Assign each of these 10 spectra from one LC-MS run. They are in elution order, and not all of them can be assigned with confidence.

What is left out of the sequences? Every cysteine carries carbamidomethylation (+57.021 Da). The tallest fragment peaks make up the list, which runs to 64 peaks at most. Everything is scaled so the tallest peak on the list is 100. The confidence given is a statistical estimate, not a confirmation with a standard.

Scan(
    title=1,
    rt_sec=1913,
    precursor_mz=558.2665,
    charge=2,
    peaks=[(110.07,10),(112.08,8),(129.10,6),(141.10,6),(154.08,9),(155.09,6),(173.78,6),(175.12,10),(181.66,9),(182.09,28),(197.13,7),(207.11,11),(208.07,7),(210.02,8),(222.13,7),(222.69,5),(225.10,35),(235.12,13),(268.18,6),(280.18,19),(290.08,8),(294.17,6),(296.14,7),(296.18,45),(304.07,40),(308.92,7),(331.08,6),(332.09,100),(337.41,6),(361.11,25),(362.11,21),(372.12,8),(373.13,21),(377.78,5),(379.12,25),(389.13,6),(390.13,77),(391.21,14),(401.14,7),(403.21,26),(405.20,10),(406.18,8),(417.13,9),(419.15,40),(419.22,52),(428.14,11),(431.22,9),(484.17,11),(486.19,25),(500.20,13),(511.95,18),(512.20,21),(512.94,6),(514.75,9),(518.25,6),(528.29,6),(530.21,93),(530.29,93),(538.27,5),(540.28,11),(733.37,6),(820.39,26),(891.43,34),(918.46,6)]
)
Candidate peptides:
- SHASLVDACR: probable
Fragment assignments: b2 225.10; y8 891.43; y7 820.39; y1 175.12; Imm-H 110.07; y9 2+ 514.75; y3 406.18; b3 296.14; y6 733.37

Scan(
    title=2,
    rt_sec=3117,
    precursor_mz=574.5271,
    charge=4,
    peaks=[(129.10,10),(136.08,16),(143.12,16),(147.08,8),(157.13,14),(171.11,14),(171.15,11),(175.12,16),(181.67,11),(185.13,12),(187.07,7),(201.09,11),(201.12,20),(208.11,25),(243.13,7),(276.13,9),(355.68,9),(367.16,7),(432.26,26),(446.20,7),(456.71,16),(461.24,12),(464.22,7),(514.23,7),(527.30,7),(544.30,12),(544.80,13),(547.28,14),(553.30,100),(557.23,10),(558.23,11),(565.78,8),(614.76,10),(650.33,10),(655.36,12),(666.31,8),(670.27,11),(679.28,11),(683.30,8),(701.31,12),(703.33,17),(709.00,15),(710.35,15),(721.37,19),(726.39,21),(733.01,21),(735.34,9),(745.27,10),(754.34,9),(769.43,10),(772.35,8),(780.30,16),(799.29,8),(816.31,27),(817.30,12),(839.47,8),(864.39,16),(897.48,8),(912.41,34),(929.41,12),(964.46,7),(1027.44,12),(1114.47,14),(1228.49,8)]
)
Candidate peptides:
- VAQIRQEIENSDSDYDREK: secure
Fragment assignments: y7 912.41; y3 432.26; Imm-Y 136.08; a2 143.12; y7 2+ 456.71; y17 3+ 709.00; y5 710.35; y9 1114.47; b2 171.11; y4 547.28; y8 1027.44; y11 2+ 679.28; y11-H2O 2+ 670.27; y10 2+ 614.76; y1-H2O 129.10; y5 2+ 355.68; y16 3+ 666.31; IRQE internal 527.30; y8 2+ 514.23

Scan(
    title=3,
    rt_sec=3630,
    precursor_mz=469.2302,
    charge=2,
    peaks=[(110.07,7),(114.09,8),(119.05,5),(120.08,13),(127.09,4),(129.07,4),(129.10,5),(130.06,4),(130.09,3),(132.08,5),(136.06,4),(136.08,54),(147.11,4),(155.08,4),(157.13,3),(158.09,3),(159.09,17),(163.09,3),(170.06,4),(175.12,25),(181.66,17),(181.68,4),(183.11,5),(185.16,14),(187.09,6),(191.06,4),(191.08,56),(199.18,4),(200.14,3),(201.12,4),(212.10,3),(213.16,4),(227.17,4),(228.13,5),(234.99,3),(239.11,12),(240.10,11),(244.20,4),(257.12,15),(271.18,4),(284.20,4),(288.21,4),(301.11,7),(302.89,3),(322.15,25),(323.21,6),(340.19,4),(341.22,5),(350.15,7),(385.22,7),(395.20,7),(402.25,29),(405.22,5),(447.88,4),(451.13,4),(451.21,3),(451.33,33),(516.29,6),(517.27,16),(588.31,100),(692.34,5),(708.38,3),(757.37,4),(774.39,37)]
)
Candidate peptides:
- YWADNLR: secure
Fragment assignments: y5 588.31; Imm-Y 136.08; y6 774.39; y3 402.25; y1 175.12; a2 322.15; Imm-W 159.09; y4 517.27; ADN internal 301.11; b2 350.15; y3-NH3 385.22; NL internal 228.13; y2-NH3 271.18; y2 288.21; y6-NH3 757.37; y1-NH3 158.09; NL-CO internal 200.14

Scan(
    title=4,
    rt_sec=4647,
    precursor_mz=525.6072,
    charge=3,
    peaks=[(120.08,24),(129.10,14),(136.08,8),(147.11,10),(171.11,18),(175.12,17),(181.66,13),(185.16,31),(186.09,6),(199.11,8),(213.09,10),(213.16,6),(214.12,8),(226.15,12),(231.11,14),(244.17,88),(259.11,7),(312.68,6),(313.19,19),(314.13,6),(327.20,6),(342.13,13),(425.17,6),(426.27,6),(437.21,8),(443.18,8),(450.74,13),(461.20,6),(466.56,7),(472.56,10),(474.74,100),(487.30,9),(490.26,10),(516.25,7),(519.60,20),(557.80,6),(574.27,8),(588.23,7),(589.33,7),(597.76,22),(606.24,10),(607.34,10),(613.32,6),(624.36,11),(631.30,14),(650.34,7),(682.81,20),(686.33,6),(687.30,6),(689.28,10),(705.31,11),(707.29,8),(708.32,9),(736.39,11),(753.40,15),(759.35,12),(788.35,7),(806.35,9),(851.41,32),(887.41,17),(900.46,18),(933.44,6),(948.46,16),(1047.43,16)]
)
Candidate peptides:
- QFGQTLFEHQALR: secure
Fragment assignments: Imm-F 120.08; parent-H2O 3+ 519.60; QAL internal 313.19; y7 900.46; y1 175.12; y6 753.40; y7 2+ 450.74; y5 624.36; y6-NH3 736.39; y5-NH3 607.34; y4 487.30; b2-NH3 259.11; y11 2+ 650.34; y5 2+ 312.68; y9 2+ 557.80; b8-H2O 933.44; y10-NH3 2+ 613.32
Probably mixed in: LVGLFCQQGHFDR, charge 3, m/z 526.26; its peaks: b2 213.16; y3 437.21; y4 574.27; y5 631.30; y6 759.35; y7 887.41

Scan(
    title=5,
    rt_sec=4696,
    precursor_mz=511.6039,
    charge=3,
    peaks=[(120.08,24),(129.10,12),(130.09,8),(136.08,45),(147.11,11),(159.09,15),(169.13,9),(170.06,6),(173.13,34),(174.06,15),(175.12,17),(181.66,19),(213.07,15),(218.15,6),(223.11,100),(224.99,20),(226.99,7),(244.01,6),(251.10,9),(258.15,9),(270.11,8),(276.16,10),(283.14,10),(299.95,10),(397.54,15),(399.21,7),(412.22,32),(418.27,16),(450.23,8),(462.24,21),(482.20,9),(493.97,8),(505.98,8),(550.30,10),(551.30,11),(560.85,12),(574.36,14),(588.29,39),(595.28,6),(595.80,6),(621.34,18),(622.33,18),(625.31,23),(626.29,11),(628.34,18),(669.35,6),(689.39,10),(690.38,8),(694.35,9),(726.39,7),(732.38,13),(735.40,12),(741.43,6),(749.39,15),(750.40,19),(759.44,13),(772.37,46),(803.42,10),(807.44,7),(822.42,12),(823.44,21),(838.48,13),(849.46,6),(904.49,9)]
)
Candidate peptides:
- AHAGPPGPVQAFIDR: probable
Fragment assignments: b7 588.29; Imm-F 120.08; b13 2+ 622.33; y5 621.34; y1 175.12; y6 749.39; y4 550.30

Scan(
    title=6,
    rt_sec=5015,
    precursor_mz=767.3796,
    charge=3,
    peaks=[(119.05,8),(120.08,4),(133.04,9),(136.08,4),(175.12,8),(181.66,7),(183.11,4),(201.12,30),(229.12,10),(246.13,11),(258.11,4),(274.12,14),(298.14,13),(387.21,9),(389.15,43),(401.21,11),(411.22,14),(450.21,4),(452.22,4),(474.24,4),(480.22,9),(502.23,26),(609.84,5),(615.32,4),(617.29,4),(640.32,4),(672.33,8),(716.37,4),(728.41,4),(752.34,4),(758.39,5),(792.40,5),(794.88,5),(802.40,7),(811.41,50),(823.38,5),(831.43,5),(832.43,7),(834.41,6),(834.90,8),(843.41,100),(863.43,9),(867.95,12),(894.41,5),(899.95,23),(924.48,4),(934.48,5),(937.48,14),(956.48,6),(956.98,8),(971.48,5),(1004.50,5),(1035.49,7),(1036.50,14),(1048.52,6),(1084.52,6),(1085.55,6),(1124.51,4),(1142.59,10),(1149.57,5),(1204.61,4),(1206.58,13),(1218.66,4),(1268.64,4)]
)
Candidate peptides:
- DICLIPSSAHGTNAASAALAGM(ox)R: secure
Fragment assignments: y18 2+ 843.41; y18-CH4SO 2+ 811.41; b3 389.15; a2 201.12; b4 502.23; y19 2+ 899.95; IC internal 274.12; y21 2+ 1036.50; y13 1206.58; y19-CH4SO 2+ 867.95; IC-CO internal 246.13; y13-CH4SO 1142.59; b2 229.12; PSSAH internal 480.22; Imm-C(cam) 133.04; ICL internal 387.21; y9 863.43; y18-NH3 2+ 834.90; y20 2+ isotope 956.98; y14 2+ 672.33; y1 175.12; y22-NH3 2+ 1084.52; y18-H2O 2+ 834.41; y11 1048.52; y20 2+ 956.48; y8 792.40; y10 934.48; y12 1149.57; y21-CH4SO 2+ 1004.50; y17 2+ 794.88; b5 615.32; a4 474.24; y14-CH4SO 2+ 640.32; y4 450.21

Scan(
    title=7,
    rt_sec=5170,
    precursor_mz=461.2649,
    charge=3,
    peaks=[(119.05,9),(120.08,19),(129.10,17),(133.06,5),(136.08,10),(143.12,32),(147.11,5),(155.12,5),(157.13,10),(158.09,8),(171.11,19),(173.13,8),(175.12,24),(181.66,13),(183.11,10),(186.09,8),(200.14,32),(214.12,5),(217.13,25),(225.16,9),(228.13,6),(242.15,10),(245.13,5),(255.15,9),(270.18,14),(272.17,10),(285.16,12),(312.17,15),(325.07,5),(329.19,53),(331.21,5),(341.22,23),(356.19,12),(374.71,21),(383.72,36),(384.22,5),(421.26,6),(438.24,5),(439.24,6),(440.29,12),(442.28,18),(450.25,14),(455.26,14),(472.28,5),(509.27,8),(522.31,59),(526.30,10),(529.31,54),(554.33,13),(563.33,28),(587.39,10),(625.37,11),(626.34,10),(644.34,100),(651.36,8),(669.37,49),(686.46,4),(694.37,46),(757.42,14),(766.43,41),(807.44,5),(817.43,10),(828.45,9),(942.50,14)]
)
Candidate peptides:
- VAVAVNALDSIGPR: secure
Fragment assignments: y6 644.34; y5 529.31; y3 329.19; a2 143.12; y1 175.12; b4 341.22; b2 171.11; y4 442.28; y3-NH3 312.17; y7 757.42; y9 942.50; parent-H2O 3+ 455.26; b3 270.18; b6 554.33; AVNA internal 356.19; b5 440.29; AVN internal 285.16; b7 625.37; y2 272.17; AVA internal 242.15; y2-NH3 255.15; y8 828.45; y1-NH3 158.09; NA internal 186.09; VN internal 214.12; VAVN internal 384.22

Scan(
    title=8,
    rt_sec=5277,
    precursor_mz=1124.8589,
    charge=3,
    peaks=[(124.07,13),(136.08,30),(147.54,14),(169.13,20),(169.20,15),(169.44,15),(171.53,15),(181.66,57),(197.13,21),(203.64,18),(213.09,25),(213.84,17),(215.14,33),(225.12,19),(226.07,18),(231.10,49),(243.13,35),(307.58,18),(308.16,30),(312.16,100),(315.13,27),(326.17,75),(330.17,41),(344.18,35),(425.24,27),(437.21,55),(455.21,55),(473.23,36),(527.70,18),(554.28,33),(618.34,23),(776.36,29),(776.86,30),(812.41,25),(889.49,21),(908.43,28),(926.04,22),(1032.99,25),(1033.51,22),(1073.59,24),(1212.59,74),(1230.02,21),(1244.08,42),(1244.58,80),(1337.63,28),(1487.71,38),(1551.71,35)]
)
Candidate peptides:
- ELTEVQGEPVDIGGYYAPDSDM(ox)TTAVMRPSK: uncertain
Fragment assignments: PVD internal 312.16; y23 2+ isotope 1244.58; b3-H2O 326.17; b4-H2O 455.21; y23 2+ 1244.08; TEV internal 330.17; y14-CH4SO 1487.71; b4 473.23; y14 1551.71; b3 344.18; b2 243.13; a2 215.14; b5-H2O 554.28; Imm-Y 136.08; y14 2+ 776.36; QGE internal 315.13; PVDI internal 425.24; y10-CH4SO 1073.59; y5 618.34; y8 889.49; b2-H2O 225.12

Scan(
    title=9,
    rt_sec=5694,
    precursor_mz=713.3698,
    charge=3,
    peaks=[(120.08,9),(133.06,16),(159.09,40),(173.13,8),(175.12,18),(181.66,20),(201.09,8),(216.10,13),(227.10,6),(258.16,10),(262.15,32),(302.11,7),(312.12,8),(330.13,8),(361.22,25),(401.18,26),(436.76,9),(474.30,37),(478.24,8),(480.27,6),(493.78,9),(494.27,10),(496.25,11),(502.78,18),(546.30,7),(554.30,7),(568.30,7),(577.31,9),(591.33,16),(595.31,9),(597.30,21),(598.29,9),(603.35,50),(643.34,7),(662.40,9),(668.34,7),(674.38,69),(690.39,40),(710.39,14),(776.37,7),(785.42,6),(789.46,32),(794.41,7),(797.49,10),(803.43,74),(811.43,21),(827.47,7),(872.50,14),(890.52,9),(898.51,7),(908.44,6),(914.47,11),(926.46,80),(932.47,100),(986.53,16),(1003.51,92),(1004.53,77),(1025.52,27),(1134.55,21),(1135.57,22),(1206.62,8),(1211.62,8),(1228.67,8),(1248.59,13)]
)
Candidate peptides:
- LPHTAAVVTNMAEEAELVSR: secure
Fragment assignments: y8 932.47; y9 1003.51; y7 803.43; y6 674.38; y5 603.35; b7 690.39; y4 474.30; b8 789.46; y2 262.15; y3 361.22; y10 1134.55; y1 175.12; b10 2+ 502.78; b6 591.33; b9-H2O 872.50; TN internal 216.10; y11 1248.59; y8-H2O 914.47; b10-NH3 2+ 494.27; b9-H2O 2+ 436.76; PHTAAV internal 577.31; b10-H2O 2+ 493.78; a7 662.40; b12-NH3 2+ 595.31; b9 890.52; AEE internal 330.13; AEE-H2O internal 312.12; AE internal 201.09; PHTAA internal 478.24; b11 2+ 568.30; b13 2+ 668.34; y7-H2O 785.42
Probably mixed in: VDWVDTITGTYR, charge 2, m/z 713.35; its peaks: b3 401.18; y4 496.25; y5 597.30; y6 710.39; y7 811.43; y8 926.46; y9 1025.52; y10 1211.62

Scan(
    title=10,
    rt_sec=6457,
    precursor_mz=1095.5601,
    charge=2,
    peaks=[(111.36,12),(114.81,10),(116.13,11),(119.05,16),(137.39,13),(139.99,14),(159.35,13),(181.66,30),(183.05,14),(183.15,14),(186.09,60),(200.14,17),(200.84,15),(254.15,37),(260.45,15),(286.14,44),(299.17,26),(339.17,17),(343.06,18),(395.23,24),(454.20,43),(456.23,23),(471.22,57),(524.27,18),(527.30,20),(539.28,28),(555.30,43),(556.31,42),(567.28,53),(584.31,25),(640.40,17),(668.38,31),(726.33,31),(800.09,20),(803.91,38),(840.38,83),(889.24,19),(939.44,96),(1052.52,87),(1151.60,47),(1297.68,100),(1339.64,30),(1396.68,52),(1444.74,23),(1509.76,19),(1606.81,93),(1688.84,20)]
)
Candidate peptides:
- ANIGDLPLGGMVIVNSDEFTK: secure
Fragment assignments: y8 939.44; y15 1606.81; y9 1052.52; y7 840.38; b2 186.09; b5 471.22; b6-NH3 567.28; y13 1396.68; y10 1151.60; IGD internal 286.14; PLGGMV internal 555.30; b5-NH3 454.20; a6 556.31; y15 2+ 803.91; y6 726.33; y12 1339.64; b3 299.17; b6 584.31; y3 395.23; PLGGM internal 456.23; y14 1509.76; y4 524.27; b4-NH3 339.17

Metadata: This one is from Mycobacterium tuberculosis H37Rv. Enzyme: trypsin. Recorded on Orbitrap Eclipse.